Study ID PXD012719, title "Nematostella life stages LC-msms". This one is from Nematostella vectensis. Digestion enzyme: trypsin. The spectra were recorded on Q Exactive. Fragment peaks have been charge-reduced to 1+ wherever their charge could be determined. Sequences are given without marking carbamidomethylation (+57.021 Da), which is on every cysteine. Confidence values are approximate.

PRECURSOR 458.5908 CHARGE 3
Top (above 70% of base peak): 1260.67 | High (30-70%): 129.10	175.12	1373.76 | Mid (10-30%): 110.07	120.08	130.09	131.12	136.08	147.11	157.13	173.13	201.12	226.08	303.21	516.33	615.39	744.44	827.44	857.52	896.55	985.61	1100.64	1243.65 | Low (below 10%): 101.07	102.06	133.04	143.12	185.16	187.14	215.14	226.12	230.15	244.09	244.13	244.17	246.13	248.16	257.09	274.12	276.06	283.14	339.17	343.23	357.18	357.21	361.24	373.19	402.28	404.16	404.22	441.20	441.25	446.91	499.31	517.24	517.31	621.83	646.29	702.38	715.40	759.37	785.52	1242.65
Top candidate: LCDKLEVNVKR - confident, 99%
PTMs: only the fixed ones
Calculated monoisotopic mass: 1372.7497 Da
Explained intensity: 52%
Bond coverage: 10 of 10
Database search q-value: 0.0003
Source protein: C2 domain-containing protein (NEMVEDRAFT_v1g98802, A7RZG6)
Location: 460-470
Species: Nematostella vectensis
Precursor neutral mass: 1372.751 Da
Stretches of unproven order: none
Ion assignments: y1 (175.12) | y2 (303.21) | y3 (402.28) | y4 (516.33) | y5 (615.39) | y6 (744.44) | y7 (857.52) | y8 (985.61) | y9 (1100.64) | y10 (1260.67) | b2 (274.12) | b4 (517.24) | b6 (759.37) | y10-H2O (1242.65) | y10-NH3 (1243.65) | y10-H2O++ (621.83) | a2 (246.13) | p (1373.76) | internal DK (244.13) | internal CD (276.06) | internal DKL (357.21) | internal CDK (404.16) | immonium E (102.06) | immonium C(cam) (133.04)